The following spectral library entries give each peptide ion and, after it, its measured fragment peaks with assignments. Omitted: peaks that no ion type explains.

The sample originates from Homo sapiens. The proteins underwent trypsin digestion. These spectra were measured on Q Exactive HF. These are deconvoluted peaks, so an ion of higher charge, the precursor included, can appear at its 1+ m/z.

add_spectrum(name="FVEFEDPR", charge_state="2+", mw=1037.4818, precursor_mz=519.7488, mass=[157.108, 158.092, 175.119, 219.149, 247.143, 255.145, 272.171, 376.186, 392.145, 663.310, 792.350], RelativeIntensity=[2, 3, 20, 35, 9, 6, 100, 2, 2, 4, 11], ion=["y1-H2O+", "y1-NH3+", "y1+", "a2+", "b2+", "y2-NH3+", "y2+", "b3+", "FED internal", "y5+", "y6+"])
Certainty: 0.98

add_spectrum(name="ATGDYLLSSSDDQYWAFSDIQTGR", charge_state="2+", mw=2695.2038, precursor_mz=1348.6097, mass=[175.120, 232.138, 274.102, 333.185, 345.139, 461.244, 574.328, 603.271, 621.287, 689.354, 776.380, 923.452, 994.485, 1180.564, 1962.818], RelativeIntensity=[18, 16, 21, 11, 13, 18, 59, 19, 19, 15, 55, 49, 73, 48, 100], ion=["y1+", "y2+", "TGD internal", "y3+", "b4+", "y4+", "y5+", "b6-H2O+", "b6+", "y6+", "y7+", "y8+", "y9+", "y10+", "y17+"])
Certainty: 0.99

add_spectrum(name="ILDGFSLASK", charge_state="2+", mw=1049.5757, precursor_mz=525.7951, mass=[147.113, 173.056, 173.128, 199.180, 201.123, 216.133, 227.175, 229.118, 234.144, 274.119, 292.128, 305.182, 320.123, 405.214, 407.155, 418.264, 505.297, 546.291, 633.325, 652.366, 709.388, 746.400, 806.395, 824.414, 937.499], RelativeIntensity=[20, 5, 10, 100, 18, 5, 20, 8, 17, 4, 7, 29, 11, 6, 12, 10, 14, 5, 6, 6, 37, 6, 12, 78, 23], ion=["y1+", "DG internal", "SL-CO internal", "a2+", "SL internal", "y2-H2O+", "b2+", "LD internal", "y2+", "GFS-H2O internal", "GFS internal", "y3+", "DGF internal", "GFSL internal", "DGFS internal", "y4+", "y5+", "b5+", "b6+", "y6+", "y7+", "b7+", "y8-H2O+", "y8+", "y9+"])
Certainty: 0.99